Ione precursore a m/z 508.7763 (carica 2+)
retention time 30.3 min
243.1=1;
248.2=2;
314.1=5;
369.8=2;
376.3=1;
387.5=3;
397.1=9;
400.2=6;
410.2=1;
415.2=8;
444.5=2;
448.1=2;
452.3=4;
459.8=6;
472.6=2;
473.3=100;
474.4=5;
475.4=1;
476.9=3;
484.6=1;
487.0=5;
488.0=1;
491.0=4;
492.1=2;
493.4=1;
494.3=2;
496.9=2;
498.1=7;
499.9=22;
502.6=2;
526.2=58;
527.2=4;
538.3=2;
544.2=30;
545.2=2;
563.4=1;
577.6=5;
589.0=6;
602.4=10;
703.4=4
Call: (+42.01)-AEATEPK(+229.16) - 99%
Modifications: acetylation on the N-terminus and a TMT 6/10/11-plex tag on K7; Formula: C41[13C]4H74N9[15N]O16; Calculated mass: 1015.5389 Da; Bond coverage: 4 of 6; Species: Mus musculus; Neutral mass: 1015.538 Da; Residues the ladder does not order: E2-A3, P6-K7
Assignments:
* 314.1 = b3
* 397.1 = b4-H2O
* 415.2 = b4
* 452.3 = y6++
* 473.3 = y2
* 474.4 = y2 isotope
* 499.9 = precursor-H2O++
* 526.2 = b5-H2O
* 527.2 = b5-H2O isotope
* 544.2 = b5
* 545.2 = b5 isotope
* 602.4 = y3
* 703.4 = y4

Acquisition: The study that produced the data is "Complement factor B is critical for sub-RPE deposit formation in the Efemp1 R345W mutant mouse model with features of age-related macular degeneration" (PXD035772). The sample comes from Mus musculus. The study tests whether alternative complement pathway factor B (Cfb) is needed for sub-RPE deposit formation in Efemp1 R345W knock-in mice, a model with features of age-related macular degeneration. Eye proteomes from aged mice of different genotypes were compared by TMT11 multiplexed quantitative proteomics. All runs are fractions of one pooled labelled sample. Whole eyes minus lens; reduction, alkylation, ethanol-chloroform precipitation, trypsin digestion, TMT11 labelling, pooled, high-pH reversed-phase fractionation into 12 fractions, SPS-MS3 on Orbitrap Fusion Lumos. Proteolysis: trypsin. Fragmentation was carried out by CID, with Orbitrap Fusion Lumos as the instrument. Fragment tolerance: 0.5 m/z.